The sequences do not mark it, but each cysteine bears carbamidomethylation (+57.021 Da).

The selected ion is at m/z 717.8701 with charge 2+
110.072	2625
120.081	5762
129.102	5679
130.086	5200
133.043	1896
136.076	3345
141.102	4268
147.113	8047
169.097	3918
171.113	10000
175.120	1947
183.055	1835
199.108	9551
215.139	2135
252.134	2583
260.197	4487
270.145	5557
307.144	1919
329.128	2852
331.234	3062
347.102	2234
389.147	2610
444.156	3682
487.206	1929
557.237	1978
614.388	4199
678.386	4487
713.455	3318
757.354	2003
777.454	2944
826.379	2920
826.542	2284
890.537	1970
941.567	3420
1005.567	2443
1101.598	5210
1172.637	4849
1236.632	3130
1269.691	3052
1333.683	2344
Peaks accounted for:
ion	m/z
y1	147.113
y2	260.197
y3	331.234
y6	678.386
y7	777.454
y8	890.537
y9	1005.567
y11	1236.632
y12	1333.683
b2	199.108
b3	270.145
b7	757.354
y1-H2O	129.102
y1-NH3	130.086
y6-CH4SO	614.388
y7-CH4SO	713.455
y8-CH4SO	826.542
y9-CH4SO	941.567
y10-CH4SO	1101.598
y11-CH4SO	1172.637
y12-CH4SO	1269.691
b3-H2O	252.134
b8-H2O	826.379
a2	171.113
int PA-CO	141.102
int PA	169.097
int PAC	329.128
int ACD	347.102
int CDL	389.147
int PACD	444.156
int PACDL	557.237
immonium C(cam)	133.043
Suggested sequence: TPACDLVSM(+15.99)LALK (firm)
Error: -0.1 ppm; Bonds covered: 10 of 12; Residues whose order the peaks leave open: S8-L10

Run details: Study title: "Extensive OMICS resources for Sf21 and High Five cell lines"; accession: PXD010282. Species in the dataset: Spodoptera frugiperda and Trichoplusia ni. Conditions of this sample: strain: Sf21; material: cells; extract: tryptic peptides, high pH reversed-phase prefractionated; method: MaxQuant Andromeda peak list, HCD FTMS. The digest was prepared with trypsin. Fragment m/z values are singly charged equivalents where a charge could be assigned, and as recorded otherwise.